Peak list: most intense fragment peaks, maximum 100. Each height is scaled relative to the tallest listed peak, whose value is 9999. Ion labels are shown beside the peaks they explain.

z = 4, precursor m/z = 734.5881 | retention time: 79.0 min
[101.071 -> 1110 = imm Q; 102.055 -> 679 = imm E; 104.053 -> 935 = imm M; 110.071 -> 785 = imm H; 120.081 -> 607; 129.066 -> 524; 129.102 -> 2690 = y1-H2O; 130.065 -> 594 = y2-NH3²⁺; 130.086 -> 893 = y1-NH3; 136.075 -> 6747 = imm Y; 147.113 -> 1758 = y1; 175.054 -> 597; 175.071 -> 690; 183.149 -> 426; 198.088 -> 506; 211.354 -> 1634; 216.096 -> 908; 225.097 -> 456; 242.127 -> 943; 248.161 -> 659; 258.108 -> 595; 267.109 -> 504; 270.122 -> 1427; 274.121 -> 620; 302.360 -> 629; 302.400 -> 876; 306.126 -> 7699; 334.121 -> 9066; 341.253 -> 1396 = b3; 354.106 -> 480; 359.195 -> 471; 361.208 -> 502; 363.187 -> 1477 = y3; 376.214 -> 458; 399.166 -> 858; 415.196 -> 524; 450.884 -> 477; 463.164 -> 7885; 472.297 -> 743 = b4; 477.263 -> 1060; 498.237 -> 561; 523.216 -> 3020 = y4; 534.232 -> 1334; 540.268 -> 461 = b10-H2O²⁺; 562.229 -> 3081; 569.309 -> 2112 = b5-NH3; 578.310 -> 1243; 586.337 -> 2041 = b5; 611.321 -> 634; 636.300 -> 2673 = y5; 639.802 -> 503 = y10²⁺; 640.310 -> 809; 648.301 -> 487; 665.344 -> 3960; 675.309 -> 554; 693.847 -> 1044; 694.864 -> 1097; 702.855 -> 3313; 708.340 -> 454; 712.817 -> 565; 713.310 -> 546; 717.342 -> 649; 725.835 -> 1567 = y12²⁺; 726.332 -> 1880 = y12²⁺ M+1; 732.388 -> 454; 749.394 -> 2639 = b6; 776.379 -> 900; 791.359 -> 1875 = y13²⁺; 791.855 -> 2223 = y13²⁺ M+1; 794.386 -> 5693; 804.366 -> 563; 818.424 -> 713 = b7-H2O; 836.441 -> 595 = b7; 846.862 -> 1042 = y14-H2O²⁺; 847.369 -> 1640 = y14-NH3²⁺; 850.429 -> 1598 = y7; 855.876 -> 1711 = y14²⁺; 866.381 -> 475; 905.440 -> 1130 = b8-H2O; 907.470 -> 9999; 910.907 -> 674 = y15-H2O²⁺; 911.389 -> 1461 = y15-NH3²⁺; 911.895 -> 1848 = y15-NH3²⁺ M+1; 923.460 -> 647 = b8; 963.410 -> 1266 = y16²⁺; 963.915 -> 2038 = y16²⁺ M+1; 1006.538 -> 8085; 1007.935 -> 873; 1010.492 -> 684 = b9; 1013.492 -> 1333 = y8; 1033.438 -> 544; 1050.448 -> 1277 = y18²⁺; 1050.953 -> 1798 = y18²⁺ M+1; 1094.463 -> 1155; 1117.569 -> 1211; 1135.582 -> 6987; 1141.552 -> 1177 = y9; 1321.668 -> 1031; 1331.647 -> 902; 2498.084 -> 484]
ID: KLVMNYSSSSQEMGDHQYTIIC(cam)SEK (prob. 0.99)
Modified residues: carbamidomethylation on C22
Formula: C123H195N33O44S3
Monoisotopic mass: 2934.3198 Da
Precursor error: +1.2 ppm
Backbone bonds with an ion: 18 of 24
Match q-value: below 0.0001
Likely co-fragmented peptide: M(ox)WEVLESTTQTK/2 at m/z 734.85, with y2 248.16, b2 334.12, y3 376.21, b3 463.16, y4 477.26, b4 562.23, y5 578.31, y6 665.34, b5 675.31, y7 794.39, b6 804.37, y8 907.47, y9 1006.54, y10 1135.58, y11 1321.67

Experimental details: Organisms in this study: Mus musculus and Rattus norvegicus. Cleavage enzyme: trypsin. The data were collected using HCD fragmentation.